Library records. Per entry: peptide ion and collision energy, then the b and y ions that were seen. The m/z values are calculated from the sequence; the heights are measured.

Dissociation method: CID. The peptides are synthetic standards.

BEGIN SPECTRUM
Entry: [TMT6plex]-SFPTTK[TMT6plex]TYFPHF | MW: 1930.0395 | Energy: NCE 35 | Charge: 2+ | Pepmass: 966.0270
mz, Relative intensity, label
303.145, 4, y2
317.202, 3, b1
400.198, 12, y3
464.271, 9, b2
547.266, 2, y4
560.842, 3, b6(2+)
611.366, 6, b7(2+)
662.371, 3, b4
685.869, 3, y9(2+)
692.897, 36, b8(2+)
710.330, 4, y5
734.395, 3, y10(2+)
763.419, 2, b5
766.432, 68, b9(2+)
807.930, 6, y11(2+)
811.377, 6, y6
814.958, 5, b10(2+)
883.488, 100, b11(2+)
1120.677, 6, b6
1168.635, 3, y7
1221.724, 6, b7
1269.683, 3, y8
1370.731, 3, y9
1384.788, 13, b8
1467.783, 12, y10
1531.856, 31, b9
1614.852, 2, y11
END SPECTRUM

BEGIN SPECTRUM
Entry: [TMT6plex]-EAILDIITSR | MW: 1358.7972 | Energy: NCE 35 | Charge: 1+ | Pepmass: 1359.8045
mz, Relative intensity, label
430.250, 7, b2
476.283, 2, y4
543.334, 13, b3
589.367, 100, y5
656.418, 13, b4
704.394, 8, y6
771.445, 92, b5
817.478, 3, y7
884.529, 52, b6
930.562, 3, y8
997.613, 47, b7
1001.599, 66, y9
1098.661, 17, b8
1185.693, 14, b9
END SPECTRUM

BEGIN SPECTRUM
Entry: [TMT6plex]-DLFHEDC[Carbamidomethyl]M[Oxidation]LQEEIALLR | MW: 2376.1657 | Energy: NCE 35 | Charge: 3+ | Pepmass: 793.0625
mz, Relative intensity, label
288.203, 9, y2
345.197, 16, b1
357.729, 6, y6(2+)
371.708, 22, b4(2+)
401.287, 16, y3
422.250, 6, y7(2+)
436.229, 28, b5(2+)
458.281, 16, b2
472.324, 38, y4
493.743, 53, b6(2+)
573.758, 28, b7(2+)
585.408, 34, y5
605.350, 59, b3
616.339, 9, y10(2+)
647.276, 100, b8(2+)
696.355, 19, y11(2+)
703.818, 81, b9(2+)
714.451, 56, y6
742.409, 47, b4
753.868, 9, y12(2+)
767.847, 59, b10(2+)
818.389, 6, y13(2+)
832.368, 34, b11(2+)
843.493, 88, y7
871.451, 22, b5
886.919, 12, y14(2+)
896.890, 66, b12(2+)
953.432, 53, b13(2+)
960.453, 3, y15(2+)
971.552, 81, y8
986.478, 28, b6
988.950, 28, b14(2+)
1016.995, 6, y16(2+)
1045.492, 19, b15(2+)
1084.636, 50, y9
1102.034, 6, b16(2+)
1146.509, 6, b7
1231.672, 9, y10
1391.702, 9, y11
1406.628, 3, b9
1506.729, 9, y12
END SPECTRUM

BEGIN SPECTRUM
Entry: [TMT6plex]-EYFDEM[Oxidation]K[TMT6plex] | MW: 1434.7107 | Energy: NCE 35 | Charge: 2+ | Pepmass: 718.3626
mz, Relative intensity, label
359.213, 28, b1
376.276, 14, y1
522.276, 18, b2
523.311, 13, y2
539.260, 2, y6(2+)
652.354, 66, y3
669.345, 17, b3
767.381, 17, y4
784.371, 100, b4
913.414, 20, b5
914.449, 21, y5
1060.449, 9, b6
1077.512, 21, y6
END SPECTRUM

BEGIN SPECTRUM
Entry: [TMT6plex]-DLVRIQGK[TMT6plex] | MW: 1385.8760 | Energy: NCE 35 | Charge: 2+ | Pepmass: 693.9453
mz, Relative intensity, label
345.197, 4, b1
376.276, 2, y1
433.297, 4, y2
458.281, 2, b2
465.308, 2, y6(2+)
521.850, 100, y7(2+)
557.350, 3, b3
561.356, 4, y3
674.440, 7, y4
713.451, 3, b4
826.535, 1, b5
830.541, 2, y5
929.609, 2, y6
954.593, 2, b6
1011.615, 1, b7
1042.693, 4, y7
END SPECTRUM

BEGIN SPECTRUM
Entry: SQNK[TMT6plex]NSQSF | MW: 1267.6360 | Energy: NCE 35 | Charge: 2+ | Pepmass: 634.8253
mz, Relative intensity, label
216.098, 15, b2
253.118, 13, y2
330.141, 7, b3
381.177, 9, y3
401.224, 9, b5(2+)
444.740, 10, b6(2+)
468.209, 8, y4
470.258, 9, y6(2+)
508.770, 89, b7(2+)
527.280, 43, y7(2+)
552.286, 100, b8(2+)
582.252, 25, y5
591.309, 21, y8(2+)
687.399, 52, b4
801.442, 48, b5
888.474, 38, b6
939.510, 16, y6
1016.532, 20, b7
1053.553, 24, y7
END SPECTRUM

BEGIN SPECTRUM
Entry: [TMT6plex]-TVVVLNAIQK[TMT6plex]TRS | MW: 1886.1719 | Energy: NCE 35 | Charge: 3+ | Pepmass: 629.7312
mz, Relative intensity, label
331.218, 20, b1
424.761, 70, y5(2+)
430.286, 20, b2
516.822, 10, y7(2+)
529.355, 80, b3
573.843, 100, y8(2+)
679.919, 20, y10(2+)
720.457, 10, y4
729.454, 40, y11(2+)
741.507, 20, b5
762.997, 20, b10(2+)
778.988, 50, y12(2+)
813.521, 20, b11(2+)
848.515, 40, y5
855.550, 10, b6
926.587, 20, b7
END SPECTRUM